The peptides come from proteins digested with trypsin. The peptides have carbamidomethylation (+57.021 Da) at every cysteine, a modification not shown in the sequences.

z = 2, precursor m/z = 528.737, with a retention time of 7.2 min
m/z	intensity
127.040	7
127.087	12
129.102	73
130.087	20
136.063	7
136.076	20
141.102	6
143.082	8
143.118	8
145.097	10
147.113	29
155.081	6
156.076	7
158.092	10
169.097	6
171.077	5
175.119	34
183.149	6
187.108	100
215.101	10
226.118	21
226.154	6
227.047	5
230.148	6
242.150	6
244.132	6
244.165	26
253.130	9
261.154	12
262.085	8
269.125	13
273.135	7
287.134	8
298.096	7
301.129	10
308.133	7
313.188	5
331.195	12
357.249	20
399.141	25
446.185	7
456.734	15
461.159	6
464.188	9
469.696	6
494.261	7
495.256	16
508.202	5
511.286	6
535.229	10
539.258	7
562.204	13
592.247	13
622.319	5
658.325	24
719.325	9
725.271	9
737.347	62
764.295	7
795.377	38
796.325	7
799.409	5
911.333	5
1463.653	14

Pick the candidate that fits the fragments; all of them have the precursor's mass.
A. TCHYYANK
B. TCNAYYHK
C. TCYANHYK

A

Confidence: 90%
What each peak is:
147.113	y1
261.154	y2
495.256	y4
658.325	y5
795.377	y6
262.085	b2
399.141	b3
562.204	b4
725.271	b5
129.102	y1-H2O
130.087	y1-NH3
244.132	y2-NH3
469.696	y7-NH3++
461.159	internal-CHY
535.229	internal-HYYA
136.076	immonium Y